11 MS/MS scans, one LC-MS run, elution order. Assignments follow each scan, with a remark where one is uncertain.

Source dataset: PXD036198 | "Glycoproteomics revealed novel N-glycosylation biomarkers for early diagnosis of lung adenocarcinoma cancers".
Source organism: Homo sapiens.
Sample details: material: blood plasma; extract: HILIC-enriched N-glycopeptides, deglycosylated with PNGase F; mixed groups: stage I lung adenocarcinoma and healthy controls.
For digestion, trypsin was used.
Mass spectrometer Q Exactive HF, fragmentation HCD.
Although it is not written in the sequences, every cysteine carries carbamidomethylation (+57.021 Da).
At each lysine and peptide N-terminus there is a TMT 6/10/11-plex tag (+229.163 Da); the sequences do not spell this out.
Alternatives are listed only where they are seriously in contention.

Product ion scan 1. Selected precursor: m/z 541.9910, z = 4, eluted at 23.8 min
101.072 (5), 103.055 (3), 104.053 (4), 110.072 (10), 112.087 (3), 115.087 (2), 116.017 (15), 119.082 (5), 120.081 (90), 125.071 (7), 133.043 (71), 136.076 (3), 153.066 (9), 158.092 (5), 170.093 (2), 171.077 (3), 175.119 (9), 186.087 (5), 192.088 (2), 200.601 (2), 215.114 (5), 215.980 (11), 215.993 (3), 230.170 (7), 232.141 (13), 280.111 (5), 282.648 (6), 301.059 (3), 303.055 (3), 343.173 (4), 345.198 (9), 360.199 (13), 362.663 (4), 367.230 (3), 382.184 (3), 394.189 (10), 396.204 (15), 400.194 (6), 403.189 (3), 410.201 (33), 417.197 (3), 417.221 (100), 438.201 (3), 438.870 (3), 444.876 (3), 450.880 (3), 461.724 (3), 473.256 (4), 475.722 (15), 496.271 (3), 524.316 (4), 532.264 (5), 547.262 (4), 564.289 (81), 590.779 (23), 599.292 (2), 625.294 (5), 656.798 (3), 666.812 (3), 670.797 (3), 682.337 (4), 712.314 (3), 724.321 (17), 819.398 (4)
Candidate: HEEGHMLN[+0.9840]CTCFGQGR isolated at M+2
Certainty: toss-up
Alternative assignments: HEEGHMLNCTCFGQGR isolated at M+3 [toss-up]
The extra dalton could be deamidation or an isotope peak.
Matched peaks (first sequence): 101.072: imm(Q), 104.053: imm(M), 110.072: imm(H), 112.087: imm(R-17), 120.081: imm(F), 133.043: imm(C(cam)), 158.092: y1-17, 175.119: y1, 186.087: GQ internal, 200.601: y4-17^2, 215.114: y2-17, 230.170: tag ion, 232.141: y2, 282.648: y5^2, 343.173: y3-17, 360.199: y3, 362.663: y6^2, 367.230: b1, 400.194: y4-17, 410.201: b5^2, 417.221: y4, 475.722: b6^2, 496.271: b2, 532.264: b7^2, 547.262: y5-17, 564.289: y5, 682.337: b4, 724.321: y6, 819.398: b5

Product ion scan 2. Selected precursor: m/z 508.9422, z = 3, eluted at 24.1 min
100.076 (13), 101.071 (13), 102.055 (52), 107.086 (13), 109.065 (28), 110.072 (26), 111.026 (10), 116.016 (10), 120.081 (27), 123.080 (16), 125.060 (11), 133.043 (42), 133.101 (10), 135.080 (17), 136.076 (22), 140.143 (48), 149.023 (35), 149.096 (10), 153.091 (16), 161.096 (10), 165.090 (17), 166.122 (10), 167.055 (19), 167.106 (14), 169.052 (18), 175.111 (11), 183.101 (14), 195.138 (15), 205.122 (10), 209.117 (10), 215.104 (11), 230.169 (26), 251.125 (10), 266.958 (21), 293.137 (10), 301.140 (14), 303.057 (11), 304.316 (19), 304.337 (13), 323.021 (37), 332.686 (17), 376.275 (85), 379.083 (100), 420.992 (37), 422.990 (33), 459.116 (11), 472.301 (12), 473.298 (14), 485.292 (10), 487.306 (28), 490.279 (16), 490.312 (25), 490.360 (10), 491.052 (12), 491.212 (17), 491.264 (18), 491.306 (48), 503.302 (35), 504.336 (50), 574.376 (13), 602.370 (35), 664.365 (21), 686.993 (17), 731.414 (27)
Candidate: VSSVEECQK isolated at M+1
Certainty: near certain
Calculated monoisotopic mass: 1522.8067 Da | Backbone bonds with an ion: 6 of 8
Matched peaks: 101.071: imm(Q), 102.055: imm(E), 133.043: imm(C(cam)), 230.169: tag ion, 332.686: y3^2, 376.275: y1, 485.292: b3-18, 487.306: y2-17, 503.302: b3, 504.336: y2, 574.376: a4, 602.370: b4, 664.365: y3, 731.414: b5

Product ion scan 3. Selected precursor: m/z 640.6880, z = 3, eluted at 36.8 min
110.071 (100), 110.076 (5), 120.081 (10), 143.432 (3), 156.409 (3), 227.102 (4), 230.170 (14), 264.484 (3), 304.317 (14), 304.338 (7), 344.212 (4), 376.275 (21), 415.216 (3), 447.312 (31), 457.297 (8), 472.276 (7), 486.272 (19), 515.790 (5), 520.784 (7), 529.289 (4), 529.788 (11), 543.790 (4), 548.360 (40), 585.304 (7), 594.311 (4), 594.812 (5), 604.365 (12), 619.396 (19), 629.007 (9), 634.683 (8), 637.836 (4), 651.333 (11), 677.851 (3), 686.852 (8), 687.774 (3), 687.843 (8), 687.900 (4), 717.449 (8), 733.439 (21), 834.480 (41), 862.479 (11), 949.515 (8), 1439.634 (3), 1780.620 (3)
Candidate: NLFLN[+0.9840]HSENATAK isolated at M+2
Certainty: toss-up
Alternative assignments: NLFLNHSENATAK isolated at M+3 [toss-up]
The extra dalton could be deamidation or an isotope peak.
Matched peaks (first sequence): 110.071: imm(H), 120.081: imm(F), 230.170: tag ion, 344.212: b1, 376.275: y1, 447.312: y2, 457.297: b2, 543.790: y8^2, 548.360: y3, 604.365: b3, 619.396: y4, 717.449: b4, 733.439: y5, 862.479: y6, 949.515: y7

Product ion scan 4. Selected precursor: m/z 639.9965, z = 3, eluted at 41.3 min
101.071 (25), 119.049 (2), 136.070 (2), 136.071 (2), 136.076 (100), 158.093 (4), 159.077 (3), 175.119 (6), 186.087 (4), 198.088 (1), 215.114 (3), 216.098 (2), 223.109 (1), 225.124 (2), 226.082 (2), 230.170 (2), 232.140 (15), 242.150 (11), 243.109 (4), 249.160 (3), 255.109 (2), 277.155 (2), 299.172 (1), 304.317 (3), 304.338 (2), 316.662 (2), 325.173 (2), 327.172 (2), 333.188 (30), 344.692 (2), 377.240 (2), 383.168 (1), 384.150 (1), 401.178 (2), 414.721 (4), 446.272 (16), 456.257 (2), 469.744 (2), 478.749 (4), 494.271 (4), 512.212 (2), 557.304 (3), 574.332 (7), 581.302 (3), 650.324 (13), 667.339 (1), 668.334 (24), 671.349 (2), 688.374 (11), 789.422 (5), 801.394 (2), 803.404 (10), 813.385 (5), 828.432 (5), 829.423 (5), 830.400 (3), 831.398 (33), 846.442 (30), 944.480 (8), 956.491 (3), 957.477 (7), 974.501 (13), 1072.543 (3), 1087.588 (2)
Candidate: FN[+0.9840]SSYLQGTNQITGR isolated at M+2
Certainty: toss-up
Alternative assignments: FNSSYLQGTNQITGR isolated at M+3 [long shot]
The extra dalton could be deamidation or an isotope peak.
Matched peaks (first sequence): 101.071: imm(Q), 136.076: imm(Y), 158.093: y1-17, 159.077: GT internal, 175.119: y1, 186.087: QG internal, 198.088: TN-18 internal, 215.114: y2-17, 216.098: TN internal, 230.170: tag ion, 232.140: y2, 242.150: LQ internal, 243.109: NQ internal, 249.160: YL-28 internal, 277.155: YL internal, 299.172: LQG internal, 333.188: y3, 344.692: y6^2, 377.240: b1, 401.178: QGTN internal, 414.721: y8-18^2, 446.272: y4, 478.749: y9-18^2, 557.304: y5-17, 574.332: y5, 671.349: y6-17, 688.374: y6, 789.422: y7, 828.432: y8-18, 829.423: y8-17, 846.442: y8, 956.491: y9-18, 957.477: y9-17, 974.501: y9, 1087.588: y10

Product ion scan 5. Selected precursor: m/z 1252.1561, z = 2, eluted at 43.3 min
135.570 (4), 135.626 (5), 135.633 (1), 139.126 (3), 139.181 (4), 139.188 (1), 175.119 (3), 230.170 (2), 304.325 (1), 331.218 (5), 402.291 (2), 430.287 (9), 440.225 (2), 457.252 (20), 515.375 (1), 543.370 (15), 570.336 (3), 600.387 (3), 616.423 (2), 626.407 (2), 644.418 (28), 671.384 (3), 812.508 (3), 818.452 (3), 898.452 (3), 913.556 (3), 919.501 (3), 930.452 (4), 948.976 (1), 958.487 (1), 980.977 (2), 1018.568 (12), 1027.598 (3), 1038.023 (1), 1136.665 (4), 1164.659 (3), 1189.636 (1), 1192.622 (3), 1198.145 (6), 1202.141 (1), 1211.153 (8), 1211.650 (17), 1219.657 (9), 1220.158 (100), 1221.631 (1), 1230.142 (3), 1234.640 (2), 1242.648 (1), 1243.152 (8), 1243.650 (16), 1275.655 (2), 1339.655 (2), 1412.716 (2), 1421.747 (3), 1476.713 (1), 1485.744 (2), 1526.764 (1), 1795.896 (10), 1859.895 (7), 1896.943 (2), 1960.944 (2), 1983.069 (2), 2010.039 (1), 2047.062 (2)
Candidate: TVLTPATNHM[+15.9949]GNVTFTIPANR isolated at M+3
Certainty: very likely
Alternative assignments: TVLTPATNHM[+15.9949]GN[+0.9840]VTFTIPANR isolated at M+2 [long shot]
The extra dalton could be deamidation or an isotope peak.
Calculated monoisotopic mass: 2499.3107 Da | Backbone bonds with an ion: 16 of 20
Matched peaks (first sequence): 175.119: y1, 230.170: tag ion, 331.218: b1, 402.291: a2, 430.287: b2, 440.225: y4-17, 457.252: y4, 515.375: a3, 543.370: b3, 570.336: y5, 616.423: a4, 626.407: b4-18, 644.418: b4, 671.384: y6, 812.508: b6, 818.452: y7, 913.556: b7, 919.501: y8, 1018.568: y9, 1027.598: b8, 1136.665: a9, 1164.659: b9, 1189.636: y11

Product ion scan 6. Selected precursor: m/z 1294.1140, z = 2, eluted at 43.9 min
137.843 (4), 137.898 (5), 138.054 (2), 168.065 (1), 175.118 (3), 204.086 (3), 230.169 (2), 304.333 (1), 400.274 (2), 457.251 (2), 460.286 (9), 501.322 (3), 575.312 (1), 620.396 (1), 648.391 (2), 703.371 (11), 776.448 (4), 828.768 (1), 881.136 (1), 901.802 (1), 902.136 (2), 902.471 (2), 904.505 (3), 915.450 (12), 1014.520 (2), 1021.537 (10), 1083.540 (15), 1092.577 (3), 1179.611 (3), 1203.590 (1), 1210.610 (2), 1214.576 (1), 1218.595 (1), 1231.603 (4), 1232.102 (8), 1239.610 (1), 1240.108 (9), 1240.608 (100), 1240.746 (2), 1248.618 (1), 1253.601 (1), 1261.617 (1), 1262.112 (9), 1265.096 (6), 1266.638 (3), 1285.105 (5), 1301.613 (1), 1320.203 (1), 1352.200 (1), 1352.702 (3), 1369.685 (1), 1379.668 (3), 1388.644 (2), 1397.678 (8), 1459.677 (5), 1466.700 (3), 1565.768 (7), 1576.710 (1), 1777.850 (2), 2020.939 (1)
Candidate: GLTFQQNASSM[+15.9949]CVPDQDTAIR isolated at M+3
Certainty: toss-up
Alternative assignments: GLTFQQN[+0.9840]ASSM[+15.9949]CVPDQDTAIR isolated at M+2 [long shot]
The extra dalton could be deamidation or an isotope peak.
Matched peaks (first sequence): 175.118: y1, 230.169: tag ion, 400.274: b2, 460.286: y4, 501.322: b3, 575.312: y5, 620.396: a4, 648.391: b4, 703.371: y6, 776.448: b5, 904.505: b6, 915.450: y8, 1014.520: y9

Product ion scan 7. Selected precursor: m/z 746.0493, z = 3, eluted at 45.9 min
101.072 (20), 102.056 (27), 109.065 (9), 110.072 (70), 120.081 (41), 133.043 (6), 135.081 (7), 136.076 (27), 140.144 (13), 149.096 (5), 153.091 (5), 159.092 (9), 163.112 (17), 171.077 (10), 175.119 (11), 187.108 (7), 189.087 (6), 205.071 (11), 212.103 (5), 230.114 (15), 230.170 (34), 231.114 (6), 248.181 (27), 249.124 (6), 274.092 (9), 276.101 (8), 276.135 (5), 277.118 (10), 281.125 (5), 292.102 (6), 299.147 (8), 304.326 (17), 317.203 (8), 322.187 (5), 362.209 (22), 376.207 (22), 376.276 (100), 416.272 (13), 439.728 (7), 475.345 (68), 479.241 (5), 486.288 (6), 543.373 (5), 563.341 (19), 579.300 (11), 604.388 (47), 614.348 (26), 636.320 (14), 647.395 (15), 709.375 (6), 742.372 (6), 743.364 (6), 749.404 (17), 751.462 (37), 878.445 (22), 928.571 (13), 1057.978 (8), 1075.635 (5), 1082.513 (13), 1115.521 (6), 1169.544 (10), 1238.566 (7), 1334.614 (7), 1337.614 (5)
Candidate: FSDGLESN[+0.9840]SSTQFEVK isolated at M+2
Certainty: toss-up
Alternative assignments: FSDGLESNSSTQFEVK isolated at M+3 [long shot]
The extra dalton could be deamidation or an isotope peak.
Matched peaks (first sequence): 101.072: imm(Q), 102.056: imm(E), 120.081: imm(F), 230.170: tag ion, 376.276: y1, 475.345: y2, 579.300: b3, 604.388: y3, 636.320: b4, 743.364: y11^2, 749.404: b5, 751.462: y4, 878.445: b6, 1337.614: b11-18

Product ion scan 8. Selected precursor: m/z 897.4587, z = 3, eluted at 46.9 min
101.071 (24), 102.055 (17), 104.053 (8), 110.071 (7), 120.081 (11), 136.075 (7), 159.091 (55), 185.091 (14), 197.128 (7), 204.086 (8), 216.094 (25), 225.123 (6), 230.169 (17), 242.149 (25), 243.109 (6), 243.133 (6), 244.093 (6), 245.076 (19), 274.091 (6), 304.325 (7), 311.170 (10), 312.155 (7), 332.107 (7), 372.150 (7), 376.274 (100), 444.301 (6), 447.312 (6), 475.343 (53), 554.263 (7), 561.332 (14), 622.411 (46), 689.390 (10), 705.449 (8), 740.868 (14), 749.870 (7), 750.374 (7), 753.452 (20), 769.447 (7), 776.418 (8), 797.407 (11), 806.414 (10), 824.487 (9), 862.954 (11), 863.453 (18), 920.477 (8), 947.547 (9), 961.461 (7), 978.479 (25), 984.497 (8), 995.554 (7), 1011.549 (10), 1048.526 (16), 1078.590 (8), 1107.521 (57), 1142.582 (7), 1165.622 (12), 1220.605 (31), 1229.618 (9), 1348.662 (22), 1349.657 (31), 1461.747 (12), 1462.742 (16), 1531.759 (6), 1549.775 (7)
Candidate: TLN[+0.9840]QSSDELQLSM[+15.9949]GNAMFVK isolated at M+2
Certainty: toss-up
Alternative assignments: TLNQSSDELQLSM[+15.9949]GNAMFVK isolated at M+3 [long shot]; TLNQ[+0.9840]SSDELQLSM[+15.9949]GNAMFVK isolated at M+2 [long shot]; TLNQSSDELQ[+0.9840]LSM[+15.9949]GNAMFVK isolated at M+2 [long shot]
The extra dalton could be deamidation or an isotope peak.
Matched peaks (first sequence): 101.071: imm(Q), 102.055: imm(E), 104.053: imm(M), 120.081: imm(F), 230.169: tag ion, 243.109: GNA internal, 332.107: SDE internal, 376.274: y1, 444.301: b2, 475.343: y2, 622.411: y3, 753.452: y4, 824.487: y5, 995.554: y7, 1078.590: y8-64, 1142.582: y8, 1165.622: y9-64, 1229.618: y9

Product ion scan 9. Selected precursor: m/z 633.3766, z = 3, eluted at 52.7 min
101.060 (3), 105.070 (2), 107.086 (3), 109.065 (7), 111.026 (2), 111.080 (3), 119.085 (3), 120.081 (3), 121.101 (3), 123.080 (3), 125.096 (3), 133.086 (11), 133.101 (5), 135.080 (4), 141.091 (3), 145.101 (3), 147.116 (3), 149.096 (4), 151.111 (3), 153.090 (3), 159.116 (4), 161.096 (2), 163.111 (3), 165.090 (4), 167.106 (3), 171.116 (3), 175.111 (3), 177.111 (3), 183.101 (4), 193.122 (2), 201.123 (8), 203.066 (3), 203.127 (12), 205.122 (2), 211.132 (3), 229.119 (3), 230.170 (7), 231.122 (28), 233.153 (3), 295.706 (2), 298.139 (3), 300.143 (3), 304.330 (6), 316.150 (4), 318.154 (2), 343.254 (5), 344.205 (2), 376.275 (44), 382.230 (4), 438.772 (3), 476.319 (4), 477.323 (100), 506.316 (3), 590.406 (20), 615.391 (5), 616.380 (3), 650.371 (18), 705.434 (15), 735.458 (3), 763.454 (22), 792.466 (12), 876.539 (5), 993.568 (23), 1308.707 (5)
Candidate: IYSGILNLSDITK isolated at M+3
Certainty: toss-up
Alternative assignments: IYSGILN[+0.9840]LSDITK isolated at M+2 [toss-up]
The extra dalton could be deamidation or an isotope peak.
Matched peaks (first sequence): 201.123: LS internal, 203.066: SD internal, 229.119: DI internal, 230.170: tag ion, 295.706: y3^2, 298.139: LSD-18 internal, 316.150: LSD internal, 343.254: b1, 376.275: y1, 477.323: y2, 506.316: b2, 590.406: y3, 650.371: b4, 705.434: y4, 735.458: a5, 763.454: b5, 792.466: y5, 876.539: b6

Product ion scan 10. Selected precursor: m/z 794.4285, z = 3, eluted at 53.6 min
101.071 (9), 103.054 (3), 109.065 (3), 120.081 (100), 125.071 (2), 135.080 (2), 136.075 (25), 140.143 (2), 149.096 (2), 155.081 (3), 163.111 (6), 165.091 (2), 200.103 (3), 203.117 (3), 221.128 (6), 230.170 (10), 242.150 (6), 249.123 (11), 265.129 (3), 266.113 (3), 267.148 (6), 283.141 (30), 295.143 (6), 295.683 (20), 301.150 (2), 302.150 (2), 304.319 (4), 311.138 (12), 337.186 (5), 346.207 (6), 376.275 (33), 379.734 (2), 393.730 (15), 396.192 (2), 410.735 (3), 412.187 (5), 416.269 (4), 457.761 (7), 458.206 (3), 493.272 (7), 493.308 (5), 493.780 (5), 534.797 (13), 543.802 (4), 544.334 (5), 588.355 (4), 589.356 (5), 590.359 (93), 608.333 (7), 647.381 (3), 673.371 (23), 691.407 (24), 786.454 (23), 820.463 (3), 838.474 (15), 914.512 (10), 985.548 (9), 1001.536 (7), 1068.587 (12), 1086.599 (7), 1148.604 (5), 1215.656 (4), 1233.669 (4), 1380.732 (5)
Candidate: SVQEIQATFFYFTPN[+0.9840]K isolated at M+2
Certainty: likely
Alternative assignments: SVQEIQATFFYFTPNK isolated at M+3 [long shot]
The extra dalton could be deamidation or an isotope peak.
Matched peaks (first sequence): 101.071: imm(Q), 120.081: imm(F), 136.075: imm(Y), 230.170: tag ion, 283.141: QAT-18 internal, 301.150: QAT internal, 376.275: y1, 396.192: TFF internal, 412.187: YFT internal, 416.269: b2, 458.206: FFY internal, 588.355: y3, 589.356: y3 isotope, 590.359: y3 2nd isotope, 673.371: b4, 786.454: b5, 914.512: b6, 985.548: b7, 1068.587: b8-18, 1086.599: b8, 1215.656: b9-18, 1233.669: b9, 1380.732: b10

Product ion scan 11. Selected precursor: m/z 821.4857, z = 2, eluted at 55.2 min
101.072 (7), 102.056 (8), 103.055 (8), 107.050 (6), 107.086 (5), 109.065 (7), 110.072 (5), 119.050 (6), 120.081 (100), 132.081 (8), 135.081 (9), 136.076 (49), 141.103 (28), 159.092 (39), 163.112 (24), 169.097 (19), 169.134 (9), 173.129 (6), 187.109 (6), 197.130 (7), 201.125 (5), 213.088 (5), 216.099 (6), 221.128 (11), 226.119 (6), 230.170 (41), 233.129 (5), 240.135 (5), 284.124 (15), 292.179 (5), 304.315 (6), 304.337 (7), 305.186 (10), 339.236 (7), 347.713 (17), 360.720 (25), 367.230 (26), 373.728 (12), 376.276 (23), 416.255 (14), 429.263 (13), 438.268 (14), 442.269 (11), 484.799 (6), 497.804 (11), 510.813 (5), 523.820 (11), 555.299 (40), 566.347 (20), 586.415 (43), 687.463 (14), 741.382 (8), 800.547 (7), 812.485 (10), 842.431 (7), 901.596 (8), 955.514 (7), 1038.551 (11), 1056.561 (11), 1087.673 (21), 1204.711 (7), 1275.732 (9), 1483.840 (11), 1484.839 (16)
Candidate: HAN[+0.9840]WTLTPLK isolated at M+2
Certainty: toss-up
Alternative assignments: HANWTLTPLK isolated at M+3 [long shot]
The extra dalton could be deamidation or an isotope peak.
Matched peaks (first sequence): 110.072: imm(H), 159.092: imm(W), 230.170: tag ion, 339.236: a1, 367.230: b1, 376.276: y1, 438.268: b2, 586.415: y3, 687.463: y4, 800.547: y5, 901.596: y6, 1087.673: y7